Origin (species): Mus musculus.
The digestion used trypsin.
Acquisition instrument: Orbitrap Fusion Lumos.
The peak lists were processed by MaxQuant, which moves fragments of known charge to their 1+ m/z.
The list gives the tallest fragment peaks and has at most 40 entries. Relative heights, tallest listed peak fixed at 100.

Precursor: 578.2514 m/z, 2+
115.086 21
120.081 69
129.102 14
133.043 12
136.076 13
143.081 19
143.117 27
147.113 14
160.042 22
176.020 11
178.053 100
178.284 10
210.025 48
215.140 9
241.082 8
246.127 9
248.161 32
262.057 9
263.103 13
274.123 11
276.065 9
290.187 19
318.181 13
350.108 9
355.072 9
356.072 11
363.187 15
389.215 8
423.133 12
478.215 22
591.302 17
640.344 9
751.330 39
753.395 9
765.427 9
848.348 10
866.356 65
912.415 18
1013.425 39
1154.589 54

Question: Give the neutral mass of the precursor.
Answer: 1154.488 Da; that is (m/z − 1.00728) times 2.

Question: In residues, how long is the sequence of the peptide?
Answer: Length: 10 residues.

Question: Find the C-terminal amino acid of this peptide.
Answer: K, that is, lysine.

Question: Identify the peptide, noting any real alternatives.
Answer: AAFDC[Carbamidomethyl]IDDTK
Conf.: secure, 99%

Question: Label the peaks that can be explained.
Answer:
120.08  imm(F)
866.36  y7
751.33  y6
1013.43  y8
248.16  y2
478.22  y4
115.09  a2
143.08  b2
591.30  y5
363.19  y3
147.11  y1
129.10  y1-H2O
263.10  int(FD)
423.13  int(FDC[Carbamidomethyl])
133.04  imm(C(cam))
274.12  int(C[Carbamidomethyl]I)
848.35  y7-H2O
246.13  int(C[Carbamidomethyl]I-CO)
276.07  int(DC[Carbamidomethyl])

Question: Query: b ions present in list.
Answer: b2.

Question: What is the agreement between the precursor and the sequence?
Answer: The theoretical value, m/z 578.2530, yields a relative error of -2.7 ppm.